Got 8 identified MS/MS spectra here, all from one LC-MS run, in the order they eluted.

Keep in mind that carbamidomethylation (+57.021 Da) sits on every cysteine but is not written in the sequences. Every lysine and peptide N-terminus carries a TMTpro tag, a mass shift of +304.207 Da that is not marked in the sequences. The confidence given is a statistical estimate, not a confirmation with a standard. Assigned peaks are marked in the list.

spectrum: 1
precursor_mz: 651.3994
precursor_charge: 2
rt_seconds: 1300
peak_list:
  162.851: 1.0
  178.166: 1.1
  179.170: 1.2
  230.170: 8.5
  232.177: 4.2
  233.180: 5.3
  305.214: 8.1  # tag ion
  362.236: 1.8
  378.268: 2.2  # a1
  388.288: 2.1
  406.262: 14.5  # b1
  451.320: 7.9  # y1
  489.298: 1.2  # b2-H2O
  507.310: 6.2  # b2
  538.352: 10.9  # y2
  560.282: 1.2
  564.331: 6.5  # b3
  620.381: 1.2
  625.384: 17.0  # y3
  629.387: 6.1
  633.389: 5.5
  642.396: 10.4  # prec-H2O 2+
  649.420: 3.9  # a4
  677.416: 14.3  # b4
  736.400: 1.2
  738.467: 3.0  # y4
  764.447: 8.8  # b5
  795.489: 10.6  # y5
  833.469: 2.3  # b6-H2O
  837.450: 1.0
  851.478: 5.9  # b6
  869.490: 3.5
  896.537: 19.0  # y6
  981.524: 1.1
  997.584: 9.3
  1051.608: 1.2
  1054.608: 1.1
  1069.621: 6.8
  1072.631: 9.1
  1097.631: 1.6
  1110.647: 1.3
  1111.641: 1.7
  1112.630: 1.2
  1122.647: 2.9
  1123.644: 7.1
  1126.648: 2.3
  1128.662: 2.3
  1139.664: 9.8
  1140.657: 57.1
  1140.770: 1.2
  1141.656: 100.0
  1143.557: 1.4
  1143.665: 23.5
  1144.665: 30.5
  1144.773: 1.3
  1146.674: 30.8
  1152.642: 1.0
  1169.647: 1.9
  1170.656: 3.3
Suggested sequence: TTGLSSK
P(correct): 0.99
PTMs: only the fixed ones; Calculated monoisotopic mass: 1300.7848 Da; Bonds covered: 6 of 6; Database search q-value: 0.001

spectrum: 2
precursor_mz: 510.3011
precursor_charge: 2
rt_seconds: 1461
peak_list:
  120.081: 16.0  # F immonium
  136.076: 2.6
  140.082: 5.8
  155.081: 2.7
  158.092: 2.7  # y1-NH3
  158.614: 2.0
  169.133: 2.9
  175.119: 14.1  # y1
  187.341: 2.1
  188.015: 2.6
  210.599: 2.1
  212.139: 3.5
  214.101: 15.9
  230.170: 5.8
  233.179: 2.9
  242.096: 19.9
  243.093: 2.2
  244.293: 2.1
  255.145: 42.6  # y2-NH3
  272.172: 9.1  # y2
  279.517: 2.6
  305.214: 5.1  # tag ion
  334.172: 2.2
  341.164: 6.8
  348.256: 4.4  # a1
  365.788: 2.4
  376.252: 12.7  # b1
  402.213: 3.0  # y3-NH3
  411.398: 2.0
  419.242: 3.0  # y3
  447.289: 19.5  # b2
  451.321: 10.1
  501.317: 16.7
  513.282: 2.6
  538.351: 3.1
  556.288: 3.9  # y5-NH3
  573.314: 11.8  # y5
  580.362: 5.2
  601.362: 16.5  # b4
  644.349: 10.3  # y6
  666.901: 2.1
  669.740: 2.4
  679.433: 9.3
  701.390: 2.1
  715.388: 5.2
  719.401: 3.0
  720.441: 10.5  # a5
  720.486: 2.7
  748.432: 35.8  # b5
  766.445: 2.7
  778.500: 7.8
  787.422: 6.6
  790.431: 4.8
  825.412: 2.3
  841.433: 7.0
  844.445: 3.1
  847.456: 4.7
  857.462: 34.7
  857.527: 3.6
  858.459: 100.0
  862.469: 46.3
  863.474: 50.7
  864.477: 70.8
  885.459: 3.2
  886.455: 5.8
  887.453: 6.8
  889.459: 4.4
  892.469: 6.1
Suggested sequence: AAPGFPR
P(correct): 0.95
PTMs: only the fixed ones; Calculated monoisotopic mass: 1018.5885 Da; Bonds covered: 5 of 6; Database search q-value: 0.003

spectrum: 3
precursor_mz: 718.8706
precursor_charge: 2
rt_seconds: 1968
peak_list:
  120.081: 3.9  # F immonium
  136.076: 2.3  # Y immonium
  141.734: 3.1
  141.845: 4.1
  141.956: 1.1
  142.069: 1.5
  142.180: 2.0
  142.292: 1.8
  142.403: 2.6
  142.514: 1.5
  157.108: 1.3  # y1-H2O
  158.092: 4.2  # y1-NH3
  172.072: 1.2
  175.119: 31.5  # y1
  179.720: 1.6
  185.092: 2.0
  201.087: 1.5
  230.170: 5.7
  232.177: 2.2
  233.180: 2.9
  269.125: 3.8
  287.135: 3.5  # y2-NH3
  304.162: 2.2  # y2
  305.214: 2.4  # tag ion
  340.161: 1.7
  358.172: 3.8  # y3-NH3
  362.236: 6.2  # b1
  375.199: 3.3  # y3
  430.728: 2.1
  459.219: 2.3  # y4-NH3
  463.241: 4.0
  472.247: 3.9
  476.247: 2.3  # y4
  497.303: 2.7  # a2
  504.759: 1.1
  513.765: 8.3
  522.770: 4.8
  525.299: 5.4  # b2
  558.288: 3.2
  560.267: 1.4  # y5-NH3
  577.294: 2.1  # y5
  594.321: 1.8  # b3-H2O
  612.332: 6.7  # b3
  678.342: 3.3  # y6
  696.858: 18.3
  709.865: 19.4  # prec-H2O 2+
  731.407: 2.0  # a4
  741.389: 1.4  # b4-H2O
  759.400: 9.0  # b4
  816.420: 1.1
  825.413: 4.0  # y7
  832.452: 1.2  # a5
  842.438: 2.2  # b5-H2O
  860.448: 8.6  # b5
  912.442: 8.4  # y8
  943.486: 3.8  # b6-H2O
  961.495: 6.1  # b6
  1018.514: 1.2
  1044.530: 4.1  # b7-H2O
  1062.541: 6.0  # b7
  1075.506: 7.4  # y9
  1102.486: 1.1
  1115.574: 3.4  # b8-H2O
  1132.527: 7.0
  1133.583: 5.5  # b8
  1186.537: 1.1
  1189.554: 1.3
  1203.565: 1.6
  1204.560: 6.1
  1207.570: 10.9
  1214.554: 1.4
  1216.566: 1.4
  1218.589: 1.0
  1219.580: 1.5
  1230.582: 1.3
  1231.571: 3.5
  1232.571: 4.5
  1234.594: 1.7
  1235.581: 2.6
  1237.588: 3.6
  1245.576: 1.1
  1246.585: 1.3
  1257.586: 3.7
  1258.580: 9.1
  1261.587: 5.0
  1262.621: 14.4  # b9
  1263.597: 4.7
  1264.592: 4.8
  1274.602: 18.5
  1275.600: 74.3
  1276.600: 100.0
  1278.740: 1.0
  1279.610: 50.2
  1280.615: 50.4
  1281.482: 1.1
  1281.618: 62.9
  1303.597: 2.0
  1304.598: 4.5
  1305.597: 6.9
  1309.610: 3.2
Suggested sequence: GYSFTTTAER
P(correct): 0.99
PTMs: only the fixed ones; Calculated monoisotopic mass: 1435.7268 Da; Bonds covered: 9 of 9; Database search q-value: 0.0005

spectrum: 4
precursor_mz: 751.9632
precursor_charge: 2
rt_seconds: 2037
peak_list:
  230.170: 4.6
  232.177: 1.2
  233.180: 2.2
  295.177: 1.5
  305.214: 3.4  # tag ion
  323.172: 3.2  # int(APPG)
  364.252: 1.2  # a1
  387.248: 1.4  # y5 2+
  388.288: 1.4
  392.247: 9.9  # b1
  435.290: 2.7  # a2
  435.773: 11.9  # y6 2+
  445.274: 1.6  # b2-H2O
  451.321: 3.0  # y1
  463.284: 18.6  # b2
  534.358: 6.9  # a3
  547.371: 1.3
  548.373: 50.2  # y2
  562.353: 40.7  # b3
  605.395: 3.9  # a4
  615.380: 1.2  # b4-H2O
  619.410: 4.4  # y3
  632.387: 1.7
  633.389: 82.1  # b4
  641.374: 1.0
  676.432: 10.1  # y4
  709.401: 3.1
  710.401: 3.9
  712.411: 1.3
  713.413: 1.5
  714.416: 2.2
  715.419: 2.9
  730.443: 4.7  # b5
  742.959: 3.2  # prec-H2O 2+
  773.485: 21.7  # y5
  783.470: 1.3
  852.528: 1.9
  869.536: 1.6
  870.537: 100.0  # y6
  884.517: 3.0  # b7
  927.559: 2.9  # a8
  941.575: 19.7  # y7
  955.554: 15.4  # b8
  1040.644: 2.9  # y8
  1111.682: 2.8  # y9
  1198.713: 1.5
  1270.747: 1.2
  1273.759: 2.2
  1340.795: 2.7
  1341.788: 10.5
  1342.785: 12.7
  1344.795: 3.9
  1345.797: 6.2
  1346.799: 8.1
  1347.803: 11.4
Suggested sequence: SAVAPPGAPK
P(correct): 0.99
PTMs: only the fixed ones; Calculated monoisotopic mass: 1501.9114 Da; Bonds covered: 9 of 9; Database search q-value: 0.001

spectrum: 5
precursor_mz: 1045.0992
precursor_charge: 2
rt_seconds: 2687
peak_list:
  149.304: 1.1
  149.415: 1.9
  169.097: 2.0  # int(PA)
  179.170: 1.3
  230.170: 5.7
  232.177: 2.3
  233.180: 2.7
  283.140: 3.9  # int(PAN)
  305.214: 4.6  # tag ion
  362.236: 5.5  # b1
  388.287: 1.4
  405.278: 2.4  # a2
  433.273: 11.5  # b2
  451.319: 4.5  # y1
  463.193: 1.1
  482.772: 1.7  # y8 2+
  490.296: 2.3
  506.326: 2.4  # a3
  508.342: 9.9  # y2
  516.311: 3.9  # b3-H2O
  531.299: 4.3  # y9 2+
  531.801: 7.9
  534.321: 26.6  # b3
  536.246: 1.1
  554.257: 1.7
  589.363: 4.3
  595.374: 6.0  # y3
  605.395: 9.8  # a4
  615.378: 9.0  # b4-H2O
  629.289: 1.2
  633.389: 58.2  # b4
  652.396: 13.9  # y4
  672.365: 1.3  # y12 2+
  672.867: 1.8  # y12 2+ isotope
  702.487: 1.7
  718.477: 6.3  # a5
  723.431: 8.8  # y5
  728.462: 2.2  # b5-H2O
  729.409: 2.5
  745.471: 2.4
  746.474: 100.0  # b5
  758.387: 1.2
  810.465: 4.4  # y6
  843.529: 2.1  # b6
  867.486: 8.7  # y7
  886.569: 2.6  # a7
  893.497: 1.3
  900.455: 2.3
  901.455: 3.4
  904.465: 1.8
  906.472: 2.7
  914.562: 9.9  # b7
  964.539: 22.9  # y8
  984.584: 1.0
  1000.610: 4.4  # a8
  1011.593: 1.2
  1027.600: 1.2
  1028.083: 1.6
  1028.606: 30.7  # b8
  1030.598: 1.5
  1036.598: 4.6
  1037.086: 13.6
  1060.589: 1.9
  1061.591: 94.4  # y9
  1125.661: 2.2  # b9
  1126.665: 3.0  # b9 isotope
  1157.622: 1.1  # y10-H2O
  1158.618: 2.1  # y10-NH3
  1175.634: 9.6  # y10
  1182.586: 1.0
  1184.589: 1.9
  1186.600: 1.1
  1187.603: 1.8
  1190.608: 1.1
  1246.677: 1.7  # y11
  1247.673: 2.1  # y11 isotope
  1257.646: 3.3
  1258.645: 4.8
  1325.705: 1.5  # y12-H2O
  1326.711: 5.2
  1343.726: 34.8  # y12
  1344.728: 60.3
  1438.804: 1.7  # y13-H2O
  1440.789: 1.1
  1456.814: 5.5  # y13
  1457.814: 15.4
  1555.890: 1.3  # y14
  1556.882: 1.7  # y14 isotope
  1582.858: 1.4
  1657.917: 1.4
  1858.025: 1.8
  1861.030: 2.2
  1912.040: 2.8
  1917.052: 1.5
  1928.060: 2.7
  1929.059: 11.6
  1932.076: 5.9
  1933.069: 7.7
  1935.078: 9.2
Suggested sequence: GATVLPANPPGSAGSGK
P(correct): 0.99
PTMs: only the fixed ones; Calculated monoisotopic mass: 2088.1824 Da; Bonds covered: 16 of 16; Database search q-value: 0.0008

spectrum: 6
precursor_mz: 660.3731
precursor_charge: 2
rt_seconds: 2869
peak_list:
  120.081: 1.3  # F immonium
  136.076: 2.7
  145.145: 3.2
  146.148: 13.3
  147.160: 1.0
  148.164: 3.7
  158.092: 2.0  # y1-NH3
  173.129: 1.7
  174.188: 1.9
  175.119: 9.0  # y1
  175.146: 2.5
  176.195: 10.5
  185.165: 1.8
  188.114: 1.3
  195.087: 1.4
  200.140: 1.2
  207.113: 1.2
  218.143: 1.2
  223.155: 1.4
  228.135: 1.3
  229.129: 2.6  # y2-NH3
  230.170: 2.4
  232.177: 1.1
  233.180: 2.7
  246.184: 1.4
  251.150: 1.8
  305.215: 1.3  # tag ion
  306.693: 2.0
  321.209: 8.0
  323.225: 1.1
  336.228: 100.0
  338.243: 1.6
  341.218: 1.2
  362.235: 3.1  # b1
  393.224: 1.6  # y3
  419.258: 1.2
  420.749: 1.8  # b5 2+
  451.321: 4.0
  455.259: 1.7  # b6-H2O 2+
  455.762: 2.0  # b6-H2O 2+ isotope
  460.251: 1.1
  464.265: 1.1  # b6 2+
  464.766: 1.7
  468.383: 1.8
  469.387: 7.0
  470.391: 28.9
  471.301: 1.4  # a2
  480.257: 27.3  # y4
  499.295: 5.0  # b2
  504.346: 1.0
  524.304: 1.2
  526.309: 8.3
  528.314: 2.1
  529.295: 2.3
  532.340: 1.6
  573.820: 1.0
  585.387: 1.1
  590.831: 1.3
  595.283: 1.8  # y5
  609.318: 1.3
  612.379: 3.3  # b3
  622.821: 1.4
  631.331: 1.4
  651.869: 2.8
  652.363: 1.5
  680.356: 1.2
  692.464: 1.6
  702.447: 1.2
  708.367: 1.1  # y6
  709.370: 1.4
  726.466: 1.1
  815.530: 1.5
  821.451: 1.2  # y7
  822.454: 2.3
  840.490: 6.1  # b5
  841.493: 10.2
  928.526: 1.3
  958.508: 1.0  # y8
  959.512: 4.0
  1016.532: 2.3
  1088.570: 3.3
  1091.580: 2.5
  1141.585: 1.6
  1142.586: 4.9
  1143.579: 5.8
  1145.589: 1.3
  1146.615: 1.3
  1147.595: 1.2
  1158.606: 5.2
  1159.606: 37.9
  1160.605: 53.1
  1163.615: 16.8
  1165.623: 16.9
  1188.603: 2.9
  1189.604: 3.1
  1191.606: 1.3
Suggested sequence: GHLLDSFAR
P(correct): 0.90
PTMs: only the fixed ones; Calculated monoisotopic mass: 1318.7318 Da; Bonds covered: 7 of 8; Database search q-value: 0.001

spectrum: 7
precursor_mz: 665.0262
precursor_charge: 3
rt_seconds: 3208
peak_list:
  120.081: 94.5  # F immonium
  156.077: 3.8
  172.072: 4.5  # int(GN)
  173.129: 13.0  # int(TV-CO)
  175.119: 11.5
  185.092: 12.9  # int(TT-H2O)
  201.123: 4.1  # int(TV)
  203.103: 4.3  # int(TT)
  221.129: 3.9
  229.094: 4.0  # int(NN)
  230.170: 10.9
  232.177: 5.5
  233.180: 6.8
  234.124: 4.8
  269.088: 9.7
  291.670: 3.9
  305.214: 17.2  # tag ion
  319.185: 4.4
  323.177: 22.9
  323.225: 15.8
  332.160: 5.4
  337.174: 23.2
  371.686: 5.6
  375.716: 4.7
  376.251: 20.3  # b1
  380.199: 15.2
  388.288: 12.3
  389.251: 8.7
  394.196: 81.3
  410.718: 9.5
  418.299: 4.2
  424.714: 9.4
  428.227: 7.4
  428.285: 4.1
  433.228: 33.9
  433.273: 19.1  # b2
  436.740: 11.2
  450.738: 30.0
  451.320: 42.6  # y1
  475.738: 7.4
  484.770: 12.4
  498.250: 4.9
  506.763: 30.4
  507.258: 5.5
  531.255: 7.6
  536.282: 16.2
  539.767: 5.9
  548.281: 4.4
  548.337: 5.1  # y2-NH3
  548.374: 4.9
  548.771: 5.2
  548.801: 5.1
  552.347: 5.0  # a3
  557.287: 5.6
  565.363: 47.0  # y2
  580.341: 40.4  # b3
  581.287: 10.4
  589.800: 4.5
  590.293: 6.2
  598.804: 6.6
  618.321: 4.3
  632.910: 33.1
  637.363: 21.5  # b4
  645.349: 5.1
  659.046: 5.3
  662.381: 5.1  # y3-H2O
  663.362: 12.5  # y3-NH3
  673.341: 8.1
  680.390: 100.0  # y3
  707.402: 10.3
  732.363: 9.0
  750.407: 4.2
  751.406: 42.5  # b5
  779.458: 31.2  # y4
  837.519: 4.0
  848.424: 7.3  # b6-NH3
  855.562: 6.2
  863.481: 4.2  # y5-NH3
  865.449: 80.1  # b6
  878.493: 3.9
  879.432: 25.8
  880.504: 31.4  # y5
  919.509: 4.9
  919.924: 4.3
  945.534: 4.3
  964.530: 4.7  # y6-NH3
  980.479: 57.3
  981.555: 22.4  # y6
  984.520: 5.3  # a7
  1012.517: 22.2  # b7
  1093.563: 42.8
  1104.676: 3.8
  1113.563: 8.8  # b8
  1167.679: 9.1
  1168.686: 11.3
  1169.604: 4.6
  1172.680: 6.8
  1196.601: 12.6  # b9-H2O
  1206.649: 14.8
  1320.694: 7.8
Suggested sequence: AGFGNNFTTVDNK
P(correct): 0.99
PTMs: only the fixed ones; Calculated monoisotopic mass: 1992.0562 Da; Bonds covered: 12 of 12; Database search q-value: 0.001

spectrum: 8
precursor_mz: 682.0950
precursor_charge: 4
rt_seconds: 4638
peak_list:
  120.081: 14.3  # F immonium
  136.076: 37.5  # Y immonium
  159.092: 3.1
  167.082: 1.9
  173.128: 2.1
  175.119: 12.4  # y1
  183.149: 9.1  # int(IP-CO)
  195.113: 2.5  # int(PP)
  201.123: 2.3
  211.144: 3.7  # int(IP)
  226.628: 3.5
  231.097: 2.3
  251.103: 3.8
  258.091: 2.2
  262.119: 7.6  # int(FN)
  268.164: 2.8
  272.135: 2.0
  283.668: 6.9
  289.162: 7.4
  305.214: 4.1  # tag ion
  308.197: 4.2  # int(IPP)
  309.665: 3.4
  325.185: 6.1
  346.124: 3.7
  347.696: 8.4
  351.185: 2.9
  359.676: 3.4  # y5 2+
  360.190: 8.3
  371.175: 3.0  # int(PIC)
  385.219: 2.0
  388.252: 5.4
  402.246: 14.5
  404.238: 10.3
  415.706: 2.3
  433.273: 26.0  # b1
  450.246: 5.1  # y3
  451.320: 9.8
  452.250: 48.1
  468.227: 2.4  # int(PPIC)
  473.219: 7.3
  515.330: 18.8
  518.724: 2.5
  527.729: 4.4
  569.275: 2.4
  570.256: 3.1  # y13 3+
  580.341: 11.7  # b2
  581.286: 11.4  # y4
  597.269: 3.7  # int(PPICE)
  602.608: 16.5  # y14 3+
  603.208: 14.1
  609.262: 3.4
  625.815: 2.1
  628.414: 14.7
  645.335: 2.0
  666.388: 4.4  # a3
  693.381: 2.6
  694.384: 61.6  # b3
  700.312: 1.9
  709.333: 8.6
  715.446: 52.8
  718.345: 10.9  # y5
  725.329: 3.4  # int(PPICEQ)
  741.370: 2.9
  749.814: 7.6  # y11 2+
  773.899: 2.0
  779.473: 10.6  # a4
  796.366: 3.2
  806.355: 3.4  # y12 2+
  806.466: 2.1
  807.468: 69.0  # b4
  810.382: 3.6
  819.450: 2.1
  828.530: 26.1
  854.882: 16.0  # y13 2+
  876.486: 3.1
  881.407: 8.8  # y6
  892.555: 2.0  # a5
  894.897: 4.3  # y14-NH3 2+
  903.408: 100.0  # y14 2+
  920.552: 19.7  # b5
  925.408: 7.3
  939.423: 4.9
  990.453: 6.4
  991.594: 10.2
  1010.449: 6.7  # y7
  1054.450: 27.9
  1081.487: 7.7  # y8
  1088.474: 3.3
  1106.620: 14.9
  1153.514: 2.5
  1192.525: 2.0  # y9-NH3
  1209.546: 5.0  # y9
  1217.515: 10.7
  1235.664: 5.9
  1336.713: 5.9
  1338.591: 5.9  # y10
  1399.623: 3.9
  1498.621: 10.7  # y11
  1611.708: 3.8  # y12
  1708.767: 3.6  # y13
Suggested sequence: QFNLIPPICEQAEYHMFQR
P(correct): 0.99
PTMs: only the fixed ones; Calculated monoisotopic mass: 2724.3477 Da; Bonds covered: 17 of 18; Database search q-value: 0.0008

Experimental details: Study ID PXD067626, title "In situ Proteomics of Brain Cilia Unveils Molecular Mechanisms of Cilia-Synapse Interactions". Source species: Mus musculus. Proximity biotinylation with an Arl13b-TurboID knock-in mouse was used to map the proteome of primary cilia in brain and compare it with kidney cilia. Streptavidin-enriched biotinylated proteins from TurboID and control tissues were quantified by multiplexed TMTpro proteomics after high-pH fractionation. The proteins had been digested by trypsin. Fragmentation | HCD.